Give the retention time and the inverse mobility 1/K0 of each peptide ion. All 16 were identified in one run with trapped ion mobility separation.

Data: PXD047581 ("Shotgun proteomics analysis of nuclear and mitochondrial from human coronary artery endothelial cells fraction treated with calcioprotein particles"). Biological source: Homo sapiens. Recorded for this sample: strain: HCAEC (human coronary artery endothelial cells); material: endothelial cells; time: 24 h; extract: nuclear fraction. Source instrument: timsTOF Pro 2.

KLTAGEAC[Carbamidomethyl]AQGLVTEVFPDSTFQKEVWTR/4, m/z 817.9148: 43.4 min, 1/K0 1.037
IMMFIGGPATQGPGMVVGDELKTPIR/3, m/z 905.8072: 46.9 min, 1/K0 1.099
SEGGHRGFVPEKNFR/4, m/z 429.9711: 9.3 min, 1/K0 0.772
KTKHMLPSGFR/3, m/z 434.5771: 8.3 min, 1/K0 0.767
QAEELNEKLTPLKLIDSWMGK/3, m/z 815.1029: 47.5 min, 1/K0 1.047
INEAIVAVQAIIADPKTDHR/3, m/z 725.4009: 38.4 min, 1/K0 0.944
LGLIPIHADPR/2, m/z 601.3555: 27.6 min, 1/K0 0.951
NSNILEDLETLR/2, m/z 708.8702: 44.4 min, 1/K0 0.970
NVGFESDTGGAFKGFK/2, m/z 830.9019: 26.2 min, 1/K0 1.088
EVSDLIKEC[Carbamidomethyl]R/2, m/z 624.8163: 15.7 min, 1/K0 0.927
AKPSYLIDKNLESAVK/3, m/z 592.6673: 21.3 min, 1/K0 0.818
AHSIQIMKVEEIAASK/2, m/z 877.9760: 23.0 min, 1/K0 1.110
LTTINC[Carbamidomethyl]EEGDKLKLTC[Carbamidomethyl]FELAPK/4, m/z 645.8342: 34.9 min, 1/K0 0.921
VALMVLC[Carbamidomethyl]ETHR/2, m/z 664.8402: 24.7 min, 1/K0 0.977
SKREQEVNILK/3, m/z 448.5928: 9.1 min, 1/K0 0.788
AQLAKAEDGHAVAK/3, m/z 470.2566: 7.5 min, 1/K0 0.786